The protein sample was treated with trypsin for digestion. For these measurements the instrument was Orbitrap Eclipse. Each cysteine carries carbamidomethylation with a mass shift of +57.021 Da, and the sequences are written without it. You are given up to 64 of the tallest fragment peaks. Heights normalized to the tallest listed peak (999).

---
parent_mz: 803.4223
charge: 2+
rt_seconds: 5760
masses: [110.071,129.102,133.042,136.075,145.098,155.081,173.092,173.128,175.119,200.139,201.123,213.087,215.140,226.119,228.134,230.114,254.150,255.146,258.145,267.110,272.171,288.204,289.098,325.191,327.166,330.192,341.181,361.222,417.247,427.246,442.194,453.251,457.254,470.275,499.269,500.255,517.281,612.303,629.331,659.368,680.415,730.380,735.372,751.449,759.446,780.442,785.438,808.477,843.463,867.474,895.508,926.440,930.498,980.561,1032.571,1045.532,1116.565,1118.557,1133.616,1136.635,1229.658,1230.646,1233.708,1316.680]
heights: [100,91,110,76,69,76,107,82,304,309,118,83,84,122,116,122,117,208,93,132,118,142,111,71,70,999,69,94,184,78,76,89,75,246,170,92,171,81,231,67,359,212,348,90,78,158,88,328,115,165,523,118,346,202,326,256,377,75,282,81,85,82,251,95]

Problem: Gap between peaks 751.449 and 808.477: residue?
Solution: The distance between the peaks is 57.028, which fits the residue mass of glycine (G), 57.021.

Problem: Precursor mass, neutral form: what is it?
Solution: The value is 1604.830 Da, the product of (m/z − 1.00728) and 2.

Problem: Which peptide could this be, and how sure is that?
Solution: {"SGLSQTHSGAPIPTPR": "very strong"}

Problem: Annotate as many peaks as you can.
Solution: y9 (895.508); y11-NH3 (1116.565); y6 (680.415); y8 (808.477); y10 (1032.571); y1 (175.119); y11 (1133.616); y4 (470.275); y2-NH3 (255.146); int(GAP) (226.119); b10 (926.440); y2 (272.171); imm H (110.071); b14-H2O (1316.680); b3 (258.145); y7 (751.449); y4-NH3 (453.251); b12-H2O (1118.557); b4-H2O (327.166)
Likely also present: AGCSLADSITPDELR [z=2] - y2 (288.204); b3 (289.098); y3 (417.247); y5 (629.331); y6 (730.380); y7 (843.463); y8 (930.498)